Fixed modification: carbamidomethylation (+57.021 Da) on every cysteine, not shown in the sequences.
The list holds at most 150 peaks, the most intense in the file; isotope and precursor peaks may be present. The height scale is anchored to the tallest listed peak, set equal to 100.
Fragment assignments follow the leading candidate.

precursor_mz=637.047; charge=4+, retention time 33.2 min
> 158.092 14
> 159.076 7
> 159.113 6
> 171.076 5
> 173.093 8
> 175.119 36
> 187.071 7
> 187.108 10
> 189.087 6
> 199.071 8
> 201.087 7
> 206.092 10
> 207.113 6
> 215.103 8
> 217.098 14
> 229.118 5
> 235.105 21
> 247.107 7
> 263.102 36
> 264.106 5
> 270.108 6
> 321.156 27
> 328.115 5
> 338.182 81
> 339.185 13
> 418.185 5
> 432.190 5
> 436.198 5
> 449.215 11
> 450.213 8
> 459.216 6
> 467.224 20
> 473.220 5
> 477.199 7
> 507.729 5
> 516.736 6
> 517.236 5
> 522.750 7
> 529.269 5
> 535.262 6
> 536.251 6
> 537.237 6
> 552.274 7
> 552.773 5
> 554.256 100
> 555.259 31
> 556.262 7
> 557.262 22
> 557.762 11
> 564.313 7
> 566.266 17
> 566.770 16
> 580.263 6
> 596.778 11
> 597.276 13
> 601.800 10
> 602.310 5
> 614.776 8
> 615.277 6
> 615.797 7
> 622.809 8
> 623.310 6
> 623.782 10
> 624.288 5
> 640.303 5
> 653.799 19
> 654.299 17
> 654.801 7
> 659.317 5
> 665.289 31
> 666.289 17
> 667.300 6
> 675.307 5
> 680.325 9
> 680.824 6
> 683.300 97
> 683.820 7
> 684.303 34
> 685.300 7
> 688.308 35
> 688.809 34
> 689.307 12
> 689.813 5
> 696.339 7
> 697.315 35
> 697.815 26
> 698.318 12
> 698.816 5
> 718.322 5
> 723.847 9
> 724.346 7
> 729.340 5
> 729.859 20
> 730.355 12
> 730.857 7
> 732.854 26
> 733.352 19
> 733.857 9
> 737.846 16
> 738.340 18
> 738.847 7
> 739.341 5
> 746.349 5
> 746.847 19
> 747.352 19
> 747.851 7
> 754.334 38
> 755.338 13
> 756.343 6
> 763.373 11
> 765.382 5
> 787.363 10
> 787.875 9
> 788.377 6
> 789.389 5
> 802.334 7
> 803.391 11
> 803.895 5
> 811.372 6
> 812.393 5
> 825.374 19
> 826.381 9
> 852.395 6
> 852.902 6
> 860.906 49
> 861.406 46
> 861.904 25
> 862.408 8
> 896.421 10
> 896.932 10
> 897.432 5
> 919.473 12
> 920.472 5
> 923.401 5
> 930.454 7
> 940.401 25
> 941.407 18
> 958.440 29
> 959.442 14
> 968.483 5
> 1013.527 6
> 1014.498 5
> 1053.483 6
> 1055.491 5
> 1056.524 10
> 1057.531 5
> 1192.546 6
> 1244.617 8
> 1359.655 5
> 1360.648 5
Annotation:
y1-NH3+	158.092
internal-DA-CO	159.076
internal-SV-CO	159.113
internal-ST-H2O	171.076
internal-AE-CO	173.093
y1+	175.119
internal-DA	187.071
internal-SV	187.108
internal-ST	189.087
internal-AE	201.087
internal-DV	215.103
internal-ID	229.118
a2+	235.105
b2+	263.102
b2+ M+1	264.106
y2-NH3+	321.156
y2+	338.182
y2+ M+1	339.185
b11+++	436.198
y3-H2O+	449.215
y3+	467.224
b4+	477.199
internal-PHNSV	535.262
y4-H2O+	536.251
y4+	554.256
y4+ M+1	555.259
y4+ M+2	556.262
b10++	596.778
b10++ M+1	597.276
b11++	653.799
b11++ M+1	654.299
b11++ M+2	654.801
y5+	683.300
y5+ M+1	684.303
b12-H2O++	688.308
b12-H2O++ M+1	688.809
b12-H2O++ M+2	689.307
b12-H2O++ M+3	689.813
b12++	697.315
b12++ M+1	697.815
b12++ M+2	698.318
b12++ M+3	698.816
b13-H2O++	737.846
b13-NH3++	738.340
b13-NH3++ M+1	738.847
b13++	746.847
b13++ M+1	747.352
b13++ M+2	747.851
y6+	754.334
y6+ M+1	755.338
y6+ M+2	756.343
b7+	802.334
b14++	803.391
b14++ M+1	803.895
y7+	825.374
y7+ M+1	826.381
b15-NH3++	852.395
b15-NH3++ M+1	852.902
b15++	860.906
b15++ M+1	861.406
b15++ M+2	861.904
b15++ M+3	862.408
b16++	896.421
y8+	940.401
y8+ M+1	941.407
b8+	958.440
b8+ M+1	959.442
y9+	1053.483
b9+	1055.491
b10+	1192.546
Proposed sequence: FDVDSTHRPHNSVIDAAESEYR
Certainty: high, 99%
Modifications: none
Elemental formula: C108H161N33O39
Bonds covered: 17 of 21
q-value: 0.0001
Protein: Woronin body major protein (MMYC01_210420, A0A175VPL2)
Location: 78-99
Protein's organism: Madurella mycetomatis
Residues the ladder does not order: F1-D2, V3-D4, S5-H7

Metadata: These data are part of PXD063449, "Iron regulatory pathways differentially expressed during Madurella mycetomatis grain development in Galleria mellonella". Taxonomy: Madurella mycetomatis. Sample details: strain: MM55; material: mycelia; treatment: iron limitation; time: 7 days; medium: iron-deplete yeast nitrogen base with glucose and glutamine, pH 6.5; extract: SDS lysate, FASP tryptic digest. The enzyme used for digestion was trypsin. The instrument in this experiment was Q Exactive; ions were fragmented by HCD.